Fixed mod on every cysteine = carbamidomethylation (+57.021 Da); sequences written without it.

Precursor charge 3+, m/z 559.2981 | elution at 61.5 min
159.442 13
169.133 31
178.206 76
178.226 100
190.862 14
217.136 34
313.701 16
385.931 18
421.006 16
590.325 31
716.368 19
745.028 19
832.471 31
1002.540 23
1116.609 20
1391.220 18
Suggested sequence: IMESVNGLK(+114.04)SLSAGR (fairly confident, 90%)
Mods: a diglycine remnant of ubiquitin on K9
Theoretical neutral mass: 1674.8723 Da
Error: +0.1 ppm
Intensity explained: 28%
Bond coverage: 4 of 14
Order not fixed by the main ion series: I1-M2, E3-V5, N6-L8, S10-R15
Matched peaks: 217.136 a2; 590.325 y6; 716.368 y13++; 832.471 y7; 1116.609 y10

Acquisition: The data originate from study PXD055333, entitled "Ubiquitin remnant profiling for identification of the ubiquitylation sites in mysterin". Taxonomy: Homo sapiens. The sample: strain: HEK293T; material: cells; genotype: mysterin RING finger mutant (H4014N) overexpression; extract: K-ε-GG ubiquitin remnant peptide enrichment. Enzymatic digestion was performed using trypsin. For these measurements the instrument was Orbitrap Fusion Lumos and fragmentation was done by HCD.